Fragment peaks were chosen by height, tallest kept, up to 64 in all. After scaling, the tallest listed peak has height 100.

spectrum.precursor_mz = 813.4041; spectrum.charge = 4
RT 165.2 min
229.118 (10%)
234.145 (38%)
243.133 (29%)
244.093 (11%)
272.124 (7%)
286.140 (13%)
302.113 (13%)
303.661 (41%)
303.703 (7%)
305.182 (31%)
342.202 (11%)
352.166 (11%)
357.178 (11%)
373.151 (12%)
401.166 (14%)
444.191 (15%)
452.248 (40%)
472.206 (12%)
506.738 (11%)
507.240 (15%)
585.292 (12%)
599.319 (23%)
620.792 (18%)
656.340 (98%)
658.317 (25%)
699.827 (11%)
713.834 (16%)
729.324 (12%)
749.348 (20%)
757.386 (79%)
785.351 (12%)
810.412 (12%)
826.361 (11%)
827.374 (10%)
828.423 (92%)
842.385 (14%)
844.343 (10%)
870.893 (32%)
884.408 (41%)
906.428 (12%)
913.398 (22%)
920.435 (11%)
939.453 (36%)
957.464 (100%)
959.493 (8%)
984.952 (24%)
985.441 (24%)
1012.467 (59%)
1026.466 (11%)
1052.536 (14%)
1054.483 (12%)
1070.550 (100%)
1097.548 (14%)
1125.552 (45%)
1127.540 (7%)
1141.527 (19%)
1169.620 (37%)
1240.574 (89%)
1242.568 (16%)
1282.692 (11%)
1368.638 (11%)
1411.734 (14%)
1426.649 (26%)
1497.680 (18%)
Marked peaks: 234.15 [y(2) +SK] | 305.18 [y(3) +A] | 452.25 [y(4) +F] | 599.32 [y(5) +F] | 656.34 [y(6) +G] | 757.39 [y(7) +T] | 828.42 [y(8) +A] | 957.46 [y(9) +E] | 1070.55 [y(10) +L] | 1169.62 [y(11) +V] | 1282.69 [y(12) +I] | 1411.73 [y(13) +E] | 658.32 [b(6)] | 884.41 [b(8) +PE] | 1012.47 [b(9) +Q] | 506.74 [b(9)++] | 1125.55 [b(10) +I] | 1240.57 [b(11) +D] | 620.79 [b(11)++] | 1426.65 [b(12) +W] | 713.83 [b(12)++] | 1497.68 [b(13) +A] | 749.35 [b(13)++] | 842.39 [b(15)++ +AD] | 870.89 [b(16)++ +G] | 920.44 [b(17)++ +V] | 984.95 [b(18)++ +E] | 810.41 [y(8)-H2O] | 939.45 [y(9)-H2O] | 1052.54 [y(10)-H2O] | 229.12 [internal ID] | 243.13 [internal EI] | 244.09 [internal ADG] | 272.12 [internal DGV] | 286.14 [internal GVE] | 302.11 [internal DW] | 342.20 [internal VEI] | 352.17 [internal GFF] | 357.18 [internal QID] | 373.15 [internal DWA] | 401.17 [internal DGVE]
Best hit: VSAERDPEQIDWAADGVEIVLEATGFFASK
Est. probability: 99%
PTMs: none; Formula: C145H220N36O49; Mass error: +1.3 ppm; Share of listed intensity explained: 80%; Bonds covered: 21 of 29; Taxon: Streptococcus mutans; Neutral mass: 3249.587 Da; Order not fixed by the main ion series: V1-D6, P7-E8, A14-D15, S29-K30

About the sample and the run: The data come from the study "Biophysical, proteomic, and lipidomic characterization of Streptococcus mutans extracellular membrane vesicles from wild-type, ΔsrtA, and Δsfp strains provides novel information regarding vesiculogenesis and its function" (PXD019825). Sampled organism(s): Streptococcus mutans serotype C. Conditions of this sample: material: cytoplasmic membrane; medium: Terleckyj defined medium; genotype: wild type. Proteins were proteolysed with trypsin. Source instrument: Q Exactive HF.